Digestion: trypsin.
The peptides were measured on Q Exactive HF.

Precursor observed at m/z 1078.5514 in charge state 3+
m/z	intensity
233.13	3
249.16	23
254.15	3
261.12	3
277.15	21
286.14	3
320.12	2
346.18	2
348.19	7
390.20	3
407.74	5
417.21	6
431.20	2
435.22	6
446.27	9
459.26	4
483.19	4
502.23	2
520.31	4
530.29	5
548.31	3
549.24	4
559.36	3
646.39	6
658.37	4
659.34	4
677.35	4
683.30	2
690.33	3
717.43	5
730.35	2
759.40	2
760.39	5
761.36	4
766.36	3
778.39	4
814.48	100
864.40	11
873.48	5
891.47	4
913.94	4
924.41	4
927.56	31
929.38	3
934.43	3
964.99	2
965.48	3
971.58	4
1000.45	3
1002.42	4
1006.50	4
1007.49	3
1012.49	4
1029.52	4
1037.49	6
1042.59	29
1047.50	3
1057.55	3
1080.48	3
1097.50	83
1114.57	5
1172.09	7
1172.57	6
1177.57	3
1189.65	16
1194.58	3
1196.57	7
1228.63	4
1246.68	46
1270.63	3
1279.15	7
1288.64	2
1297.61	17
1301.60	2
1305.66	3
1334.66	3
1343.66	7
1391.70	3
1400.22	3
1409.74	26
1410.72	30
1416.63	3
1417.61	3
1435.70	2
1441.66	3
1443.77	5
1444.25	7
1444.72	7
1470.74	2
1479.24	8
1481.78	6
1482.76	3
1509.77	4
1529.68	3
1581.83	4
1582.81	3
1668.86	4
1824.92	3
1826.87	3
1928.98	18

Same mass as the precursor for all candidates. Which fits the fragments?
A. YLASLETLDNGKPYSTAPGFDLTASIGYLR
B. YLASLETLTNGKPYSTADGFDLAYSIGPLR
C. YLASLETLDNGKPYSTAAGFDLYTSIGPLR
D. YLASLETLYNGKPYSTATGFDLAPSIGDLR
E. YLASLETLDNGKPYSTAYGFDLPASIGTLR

YLASLETLDNGKPYSTAYGFDLPASIGTLR, labeled E. Matched ions (b and y): 24 for A, 13 for B, 24 for C, 13 for D and 34 for E.

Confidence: 99%
Peaks accounted for: 233.13 int(PY-CO) | 249.16 a2 | 261.12 int(PY) | 277.15 b2 | 320.12 int(GFD) | 348.19 b3 | 407.74 y8++ | 417.21 b4-H2O | 435.22 b4 | 446.27 y4 | 483.19 int(YGFD) | 520.31 a5 | 530.29 b5-H2O | 548.31 b5 | 559.36 y5 | 646.39 y6 | 659.34 b6-H2O | 677.35 b6 | 683.30 int(PYSTAY) | 717.43 y7 | 760.39 b7-H2O | 778.39 b7 | 814.48 y8 | 873.48 b8-H2O | 891.47 b8 | 927.56 y9 | 964.99 y18++ | 1006.50 b9 | 1042.59 y10 | 1057.55 y20++ | 1114.57 y21++ | 1172.09 y22++ | 1177.57 b11 | 1189.65 y11 | 1228.63 y23++ | 1246.68 y12 | 1270.63 y24-NH3++ | 1279.15 y24++ | 1288.64 b12-NH3 | 1305.66 b12 | 1334.66 y25-H2O++ | 1343.66 y25++ | 1391.70 y26-NH3++ | 1400.22 y26++ | 1409.74 y13 | 1470.74 y28-NH3++ | 1479.24 y28++ | 1581.83 y15 | 1668.86 y16 | 1824.92 b17 | 1928.98 y18
Probable co-eluting peptide: MKETAEAYLGM[+15.9949]TVTNAVITVPAYFNDSQR (3+, m/z 1079.52): 924.41 b8 | 1000.45 y8 | 1037.49 b9 | 1097.50 y9 | 1196.57 y10 | 1297.61 y11 | 1441.66 b13 | 1509.77 y13 | 1826.87 b17